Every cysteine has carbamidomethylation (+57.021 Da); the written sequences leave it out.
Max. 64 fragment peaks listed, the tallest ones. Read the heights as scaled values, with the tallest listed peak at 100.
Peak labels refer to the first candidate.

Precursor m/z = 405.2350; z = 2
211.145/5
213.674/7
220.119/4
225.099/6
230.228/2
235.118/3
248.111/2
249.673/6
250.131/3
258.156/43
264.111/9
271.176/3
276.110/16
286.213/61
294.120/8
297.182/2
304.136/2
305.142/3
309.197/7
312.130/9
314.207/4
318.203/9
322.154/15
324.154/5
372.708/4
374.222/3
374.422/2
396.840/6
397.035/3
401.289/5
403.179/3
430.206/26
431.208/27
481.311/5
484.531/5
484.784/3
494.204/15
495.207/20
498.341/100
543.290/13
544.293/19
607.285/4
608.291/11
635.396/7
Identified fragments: 498.341 (y4); 318.203 (y5^2); 312.130 (b3); 294.120 (b3-18); 635.396 (y5); 249.673 (y4^2); 481.311 (y4-17); 401.289 (y3); 271.176 (y2-17)
Peptide: SSHPLIR
Chance of being right: 40%
Close rivals: SSHPIIR [40%]

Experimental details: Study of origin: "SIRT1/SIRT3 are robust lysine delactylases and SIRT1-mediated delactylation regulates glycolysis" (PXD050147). Derived from Homo sapiens. Sample conditions: strain: HepG2; material: cells; health: hepatoblastoma; genotype: SIRT1 knockout; extract: lysine lactylation peptide enrichment (pan anti-Kla). The protease here was trypsin. Fragmentation by HCD; spectra measured on Q Exactive HF.